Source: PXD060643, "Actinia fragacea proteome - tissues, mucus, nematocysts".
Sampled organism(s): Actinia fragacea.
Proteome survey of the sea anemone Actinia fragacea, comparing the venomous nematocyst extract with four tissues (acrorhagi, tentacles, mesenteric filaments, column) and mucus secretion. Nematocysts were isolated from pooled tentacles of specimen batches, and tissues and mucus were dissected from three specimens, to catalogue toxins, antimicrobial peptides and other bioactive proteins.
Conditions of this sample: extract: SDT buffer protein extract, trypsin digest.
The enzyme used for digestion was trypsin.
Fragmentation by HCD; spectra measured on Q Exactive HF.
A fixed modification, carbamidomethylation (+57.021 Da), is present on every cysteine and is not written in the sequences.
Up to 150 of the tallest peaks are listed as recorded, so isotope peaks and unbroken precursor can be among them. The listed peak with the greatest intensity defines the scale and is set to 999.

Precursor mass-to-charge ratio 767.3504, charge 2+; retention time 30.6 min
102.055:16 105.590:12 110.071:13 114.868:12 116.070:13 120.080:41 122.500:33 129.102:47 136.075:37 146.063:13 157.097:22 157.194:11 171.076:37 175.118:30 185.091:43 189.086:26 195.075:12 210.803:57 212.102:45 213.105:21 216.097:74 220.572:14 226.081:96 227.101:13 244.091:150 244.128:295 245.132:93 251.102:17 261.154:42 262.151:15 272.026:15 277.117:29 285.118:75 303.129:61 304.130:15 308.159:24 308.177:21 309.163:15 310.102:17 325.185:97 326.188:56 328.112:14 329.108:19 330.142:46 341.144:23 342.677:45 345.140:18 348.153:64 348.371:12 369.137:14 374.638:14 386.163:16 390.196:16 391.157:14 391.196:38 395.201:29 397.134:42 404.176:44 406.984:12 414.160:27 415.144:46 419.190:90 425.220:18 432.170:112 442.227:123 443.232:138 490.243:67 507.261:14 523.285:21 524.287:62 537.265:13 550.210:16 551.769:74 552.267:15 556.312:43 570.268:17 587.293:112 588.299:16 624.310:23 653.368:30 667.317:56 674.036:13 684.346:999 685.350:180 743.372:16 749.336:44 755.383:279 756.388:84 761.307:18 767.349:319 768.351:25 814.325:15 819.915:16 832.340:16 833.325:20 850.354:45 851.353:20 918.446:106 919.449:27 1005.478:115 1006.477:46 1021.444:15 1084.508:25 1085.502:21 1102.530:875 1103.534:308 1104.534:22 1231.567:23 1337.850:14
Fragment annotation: 175.118 is y1 +R; 262.151 is y2 +S; 490.243 is y4 +PM; 587.293 is y5 +P; 684.346 is y6 +P; 755.383 is y7 +A; 918.446 is y8 +Y; 1005.478 is y9 +S; 1102.530 is y10 +P; 551.769 is y10^2+; 1231.567 is y11 +E; 189.086 is b2 +ST; 303.129 is b3 +N; 432.170 is b4 +E; 850.354 is b8; 570.268 is y5-NH3; 667.317 is y6-NH3; 171.076 is b2-H2O; 285.118 is b3-H2O; 414.160 is b4-H2O; 415.144 is b4-NH3; 761.307 is b7-H2O; 832.340 is b8-H2O; 833.325 is b8-NH3; 404.176 is a4; 767.349 is precursor^2+; 157.097 is internal-PS-CO; 185.091 is internal-PS; 216.097 is internal-TN; 226.081 is internal-NE-H2O; 227.101 is internal-EP; 244.091 is internal-NE; 251.102 is internal-SY; 330.142 is internal-PSY-H2O; 341.144 is internal-NEP; 345.140 is internal-TNE; 348.153 is internal-PSY; 419.190 is internal-PSYA; 102.055 is imm E; 136.075 is imm Y; 304.130 is b3 13C; 552.267 is y10^2+ 13C; 588.299 is y5 13C; 685.350 is y6 13C; 756.388 is y7 13C; 851.353 is b8 13C; 919.449 is y8 13C; 1006.477 is y9 13C; 1103.534 is y10 13C; 1104.534 is y10 13C2
Top candidate: STNEPSYAPPPMSR
Estimated probability: 99%
Molecular formula: C65H100N18O23S | Calculated mass: 1532.6929 Da | Backbone bonds with an ion: 11 of 13 | Measured neutral mass: 1532.686 Da | Residues whose order the peaks leave open: S1-T2, P11-M12